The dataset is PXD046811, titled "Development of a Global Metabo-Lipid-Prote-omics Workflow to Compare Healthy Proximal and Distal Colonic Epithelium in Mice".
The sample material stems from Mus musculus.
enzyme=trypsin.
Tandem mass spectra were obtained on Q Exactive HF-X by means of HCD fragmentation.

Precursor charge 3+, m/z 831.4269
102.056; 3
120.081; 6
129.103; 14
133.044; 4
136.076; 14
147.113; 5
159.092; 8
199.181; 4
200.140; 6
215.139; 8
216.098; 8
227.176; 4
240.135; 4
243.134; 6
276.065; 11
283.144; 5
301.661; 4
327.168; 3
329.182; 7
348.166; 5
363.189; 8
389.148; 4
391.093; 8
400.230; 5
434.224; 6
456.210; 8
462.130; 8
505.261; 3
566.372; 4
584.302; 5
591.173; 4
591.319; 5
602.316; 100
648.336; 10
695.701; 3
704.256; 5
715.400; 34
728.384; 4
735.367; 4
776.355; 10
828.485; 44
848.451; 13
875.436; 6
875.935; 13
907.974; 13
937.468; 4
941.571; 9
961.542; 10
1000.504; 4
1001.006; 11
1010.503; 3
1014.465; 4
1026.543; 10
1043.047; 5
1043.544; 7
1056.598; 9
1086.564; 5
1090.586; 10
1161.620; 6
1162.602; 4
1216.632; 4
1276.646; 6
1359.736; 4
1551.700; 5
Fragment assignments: 147.113 (y1 +K); 363.189 (y3 +SE); 434.224 (y4 +A); 505.261 (y5 +A); 602.316 (y6 +P); 301.661 (y6 2+); 715.400 (y7 +I); 828.485 (y8 +L); 941.571 (y9 +I); 1056.598 (y10 +D); 1216.632 (y11 +C[+57.0215]); 200.140 (b2 +AK); 591.319 (b5 +VYE); 648.336 (b6 +G); 735.367 (b7 +S); 848.451 (b8 +I); 961.542 (b9 +L); 1090.586 (b10 +E); 1161.620 (b11 +A); 1276.646 (b12 +D); 1551.700 (b14 +C[+57.0215]D); 776.355 (b14 2+); 129.103 (y1-H2O); 584.302 (y6-H2O); 937.468 (b17-NH3 2+); 199.181 (internal IL-CO); 215.139 (internal LE-CO); 227.176 (internal IL); 240.135 (internal PAA); 243.134 (internal LE); 276.065 (internal DC[+57.0215]); 327.168 (internal PAAS); 389.148 (internal C[+57.0215]DI); 391.093 (internal DC[+57.0215]D); 456.210 (internal PAASE); 462.130 (internal ADC[+57.0215]D); 102.056 (imm E); 133.044 (imm C(cam)); 136.076 (imm Y)
Candidates:
* AKVYEGSILEADC[+57.0215]DILIPAASEK (confidence 0.99)
Modified residues: carbamidomethylation on C13
Molecular formula: C109H178N26O38S
Precursor mass error: +2.9 ppm
Protein match: Glutamate dehydrogenase 1, mitochondrial (Glud1, P26443)
Measured neutral mass: 2491.259 Da